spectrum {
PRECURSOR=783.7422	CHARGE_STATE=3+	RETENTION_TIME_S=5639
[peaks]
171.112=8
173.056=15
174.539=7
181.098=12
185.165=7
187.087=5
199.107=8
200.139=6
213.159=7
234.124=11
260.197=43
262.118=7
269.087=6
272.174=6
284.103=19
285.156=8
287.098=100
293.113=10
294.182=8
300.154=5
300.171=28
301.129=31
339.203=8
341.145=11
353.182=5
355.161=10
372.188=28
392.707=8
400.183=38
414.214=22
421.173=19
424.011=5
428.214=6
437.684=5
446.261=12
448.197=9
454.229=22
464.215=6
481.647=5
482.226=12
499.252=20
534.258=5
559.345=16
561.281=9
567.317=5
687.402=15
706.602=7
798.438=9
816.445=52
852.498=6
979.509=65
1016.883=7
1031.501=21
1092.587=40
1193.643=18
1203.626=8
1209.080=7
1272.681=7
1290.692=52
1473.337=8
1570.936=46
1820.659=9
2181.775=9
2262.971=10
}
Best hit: DGNLVLWNFPTLYEQIADLK - 99%
Chemical formula: C110H165N25O32
Precursor error: -0.2 ppm
Cleavages seen: 13 of 19
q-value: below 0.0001
Precursor neutral mass: 2348.205 Da
Marked peaks: 260.197 = y2, 446.261 = y4, 559.345 = y5, 687.402 = y6, 816.445 = y7, 979.509 = y8, 1092.587 = y9, 1193.643 = y10, 1290.692 = y11, 173.056 = b2, 287.098 = b3, 400.183 = b4, 499.252 = b5, 798.438 = y7-H2O, 1272.681 = y11-H2O, 269.087 = b3-H2O, 482.226 = b5-NH3, 372.188 = a4, 171.112 = int(PT-CO), 181.098 = int(PT-H2O), 185.165 = int(LV-CO), 199.107 = int(PT), 213.159 = int(LV), 234.124 = int(NF-CO), 262.118 = int(NF), 272.174 = int(LW-CO), 285.156 = int(GNL), 293.113 = int(YE), 300.154 = int(IAD), 300.171 = int(LW), 301.129 = int(WN), 414.214 = int(LWN), 421.173 = int(YEQ), 428.214 = int(QIAD), 448.197 = int(WNF), 534.258 = int(LYEQ), 561.281 = int(LWNF)

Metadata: Biological source: Schistosoma mansoni. Experimental condition: material: esophageal fragment; time: adult, 45 days after mouse infection. Enzymatic digestion was performed using trypsin.